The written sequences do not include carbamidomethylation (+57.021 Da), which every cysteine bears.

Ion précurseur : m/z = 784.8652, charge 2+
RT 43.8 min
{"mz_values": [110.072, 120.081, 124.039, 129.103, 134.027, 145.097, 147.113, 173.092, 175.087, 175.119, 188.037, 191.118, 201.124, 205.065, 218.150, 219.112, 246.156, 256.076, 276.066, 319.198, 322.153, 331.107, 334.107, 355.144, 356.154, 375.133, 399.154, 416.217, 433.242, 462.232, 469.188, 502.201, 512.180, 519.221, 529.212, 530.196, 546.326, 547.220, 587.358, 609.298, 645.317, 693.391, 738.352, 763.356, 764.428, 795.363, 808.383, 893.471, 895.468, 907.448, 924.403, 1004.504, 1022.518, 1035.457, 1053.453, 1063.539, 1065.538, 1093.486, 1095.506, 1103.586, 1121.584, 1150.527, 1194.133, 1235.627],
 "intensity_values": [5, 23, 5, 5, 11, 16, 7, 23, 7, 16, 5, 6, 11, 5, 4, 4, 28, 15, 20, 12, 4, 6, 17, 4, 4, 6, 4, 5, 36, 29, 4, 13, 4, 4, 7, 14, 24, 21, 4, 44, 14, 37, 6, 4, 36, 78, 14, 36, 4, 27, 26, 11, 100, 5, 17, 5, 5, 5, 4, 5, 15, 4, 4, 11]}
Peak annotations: 147.113: y1 | 218.150: y2 | 319.198: y3 | 433.242: y4 | 546.326: y5 | 693.391: y6 | 764.428: y7 | 893.471: y8 | 1022.518: y9 | 1121.584: y10 | 173.092: b2 | 547.220: b5 | 129.103: y1-18 | 201.124: y2-17 | 416.217: y4-17 | 1004.504: y9-18 | 1103.586: y10-18 | 529.212: b5-18 | 530.196: b5-17 | 145.097: a2 | 519.221: a5 | 191.118: AF-28 internal | 219.112: AF internal | 276.066: CN(deam) internal | 375.133: CN(deam)V internal | 120.081: imm(F)
ID: TACN(deam)VEEAFINTAK (very high, 98%)
PTMs: deamidation on N4; Molecular formula: C66H105N17O25S; Theoretical neutral mass: 1567.7188 Da; Intensity explained: 51%; Bond coverage: 11 of 13; Taxon: Homo sapiens; Precursor neutral mass: 1567.716 Da; Order taken from the database: T1-A2, C3-N4

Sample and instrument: The sample is from Homo sapiens. The proteins underwent trypsin digestion. MS/MS fragmentation: HCD.